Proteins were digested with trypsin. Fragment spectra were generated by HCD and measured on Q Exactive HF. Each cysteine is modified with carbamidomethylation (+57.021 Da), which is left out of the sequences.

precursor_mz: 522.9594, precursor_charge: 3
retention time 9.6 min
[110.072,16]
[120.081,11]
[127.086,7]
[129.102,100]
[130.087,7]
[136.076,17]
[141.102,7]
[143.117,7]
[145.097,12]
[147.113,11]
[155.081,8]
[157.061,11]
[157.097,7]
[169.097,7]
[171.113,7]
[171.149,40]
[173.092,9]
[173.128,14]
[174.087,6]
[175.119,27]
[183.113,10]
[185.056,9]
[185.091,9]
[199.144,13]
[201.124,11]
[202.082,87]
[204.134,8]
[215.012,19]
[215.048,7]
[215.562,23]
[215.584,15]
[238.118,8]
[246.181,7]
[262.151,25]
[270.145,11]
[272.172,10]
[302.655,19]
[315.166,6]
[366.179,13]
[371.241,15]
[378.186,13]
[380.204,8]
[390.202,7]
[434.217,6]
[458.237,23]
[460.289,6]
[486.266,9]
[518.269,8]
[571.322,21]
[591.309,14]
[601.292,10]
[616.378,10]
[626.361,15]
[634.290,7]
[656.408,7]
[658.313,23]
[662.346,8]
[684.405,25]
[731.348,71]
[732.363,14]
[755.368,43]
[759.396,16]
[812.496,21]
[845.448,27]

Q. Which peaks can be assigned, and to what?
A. 175.119 (y1 +R) | 272.172 (y2 +P) | 371.241 (y3 +V) | 486.266 (y4 +D) | 601.292 (y5 +D) | 658.313 (y6 +G) | 755.368 (y7 +P) | 378.186 (y7^2) | 458.237 (b4) | 571.322 (b5 +L) | 684.405 (b6 +L) | 812.496 (b7 +K) | 656.408 (a6)

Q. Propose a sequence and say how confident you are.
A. VRSDLLKPGDDVPR 99%

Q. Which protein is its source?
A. Dipeptidylpeptidase IV N-terminal domain-containing protein (BRADI_3g35680v3, A0A2K2D1E8), residues 368 to 381 (shared; other genes: 1).

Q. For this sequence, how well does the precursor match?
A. Theoretical m/z 522.9581; mass error +2.4 ppm.

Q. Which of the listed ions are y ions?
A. y1, y2, y3, y4, y5, y6 and y7.

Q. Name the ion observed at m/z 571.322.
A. m/z 571.322 is b5: the first 5 residues (VRSDL), charge 1+.